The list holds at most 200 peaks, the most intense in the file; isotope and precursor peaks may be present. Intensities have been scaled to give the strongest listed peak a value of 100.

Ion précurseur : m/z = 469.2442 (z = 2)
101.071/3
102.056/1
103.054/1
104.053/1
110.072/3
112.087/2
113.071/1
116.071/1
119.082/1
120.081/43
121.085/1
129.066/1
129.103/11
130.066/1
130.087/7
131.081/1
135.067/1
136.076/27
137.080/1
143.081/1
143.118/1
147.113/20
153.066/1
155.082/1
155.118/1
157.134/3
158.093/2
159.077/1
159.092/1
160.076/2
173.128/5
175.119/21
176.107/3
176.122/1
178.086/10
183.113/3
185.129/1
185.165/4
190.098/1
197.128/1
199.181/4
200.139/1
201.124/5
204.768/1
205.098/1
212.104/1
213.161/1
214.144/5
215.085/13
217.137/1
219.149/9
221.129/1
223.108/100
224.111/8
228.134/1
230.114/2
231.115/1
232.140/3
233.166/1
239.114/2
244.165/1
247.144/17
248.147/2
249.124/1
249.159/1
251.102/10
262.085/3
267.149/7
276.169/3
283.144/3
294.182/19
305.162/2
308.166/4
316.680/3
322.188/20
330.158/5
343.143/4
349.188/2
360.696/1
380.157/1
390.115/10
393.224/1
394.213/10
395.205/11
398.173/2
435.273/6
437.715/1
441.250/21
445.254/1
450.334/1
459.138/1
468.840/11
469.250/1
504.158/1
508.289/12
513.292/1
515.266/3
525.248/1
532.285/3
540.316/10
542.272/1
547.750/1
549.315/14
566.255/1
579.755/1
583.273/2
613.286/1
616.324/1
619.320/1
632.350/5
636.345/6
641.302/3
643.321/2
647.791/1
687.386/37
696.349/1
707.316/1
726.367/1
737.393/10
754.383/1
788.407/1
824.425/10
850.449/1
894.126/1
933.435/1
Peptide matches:
1) SYFVFFK - 98%
Precursor error: -0.7 ppm
Explained intensity: 54%
Cleavages seen: 6 of 6
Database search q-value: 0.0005
Order not fixed by the main ion series: none
Ions assigned:
- 147.113: y1
- 294.182: y2
- 441.250: y3
- 540.316: y4
- 687.386: y5
- 850.449: y6
- 251.102: b2
- 398.173: b3
- 129.103: y1-H2O
- 130.087: y1-NH3
- 276.169: y2-H2O
- 380.157: b3-H2O
- 223.108: a2
- 219.149: internal-FV-CO
- 247.144: internal-FV
- 394.213: internal-FVF
- 120.081: imm. F
- 136.076: imm. Y
- 121.085: imm. F isotope
- 137.080: imm. Y isotope
- 224.111: a2 isotope
- 248.147: internal-FV isotope

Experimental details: This one is from Trypanosoma brucei. The proteins underwent trypsin digestion. Instrument used: Q Exactive. The peak lists were processed by MaxQuant, which moves fragments of known charge to their 1+ m/z.